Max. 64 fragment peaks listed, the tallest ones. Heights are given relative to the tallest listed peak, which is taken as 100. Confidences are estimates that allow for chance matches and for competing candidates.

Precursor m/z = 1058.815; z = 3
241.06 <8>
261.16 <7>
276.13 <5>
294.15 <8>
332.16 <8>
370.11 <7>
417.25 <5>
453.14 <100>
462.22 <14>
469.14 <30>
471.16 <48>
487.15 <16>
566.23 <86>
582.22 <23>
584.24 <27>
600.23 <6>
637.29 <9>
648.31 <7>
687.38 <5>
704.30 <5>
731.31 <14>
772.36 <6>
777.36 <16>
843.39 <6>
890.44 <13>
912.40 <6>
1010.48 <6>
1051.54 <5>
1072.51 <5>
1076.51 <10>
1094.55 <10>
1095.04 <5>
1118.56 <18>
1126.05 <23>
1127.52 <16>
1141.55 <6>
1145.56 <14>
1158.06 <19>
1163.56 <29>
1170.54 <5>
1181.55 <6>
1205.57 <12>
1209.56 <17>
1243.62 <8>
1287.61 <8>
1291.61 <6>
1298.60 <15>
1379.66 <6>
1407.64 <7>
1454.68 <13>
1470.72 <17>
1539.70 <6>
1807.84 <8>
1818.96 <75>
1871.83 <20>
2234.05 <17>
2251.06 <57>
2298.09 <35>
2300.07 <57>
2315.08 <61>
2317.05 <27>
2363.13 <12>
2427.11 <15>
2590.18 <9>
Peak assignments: 462.22 = y4; 637.29 = b6; 648.31 = y6; 704.30 = b13^2; 731.31 = b14-NH3^2; 777.36 = y7; 890.44 = y8; 1076.51 = y9; 1145.56 = y10-H2O; 1163.56 = y10; 1291.61 = y11; 1454.68 = y12
Matches: {"SEHPSVPEDDSQVAELYQSWLESVGEEK": "90%"}
Modified residues: none; Chemical formula: C137H204N34O53; Monoisotopic mass: 3173.4313 Da; Intensity explained: 13%; Bond coverage: 10 of 27; Source protein: Cytosolic Fe-S cluster assembly factor narfl (narfl, A2RRV9); Taxon: Danio rerio; Neutral mass: 3173.423 Da

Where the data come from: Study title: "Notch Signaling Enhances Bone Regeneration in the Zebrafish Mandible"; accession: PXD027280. This sample is of Danio rerio origin. Sample conditions: material: regenerating mandible tissue. Proteins were subjected to digestion with trypsin. Instrument: Q Exactive HF. These are deconvoluted peaks, so an ion of higher charge, the precursor included, can appear at its 1+ m/z.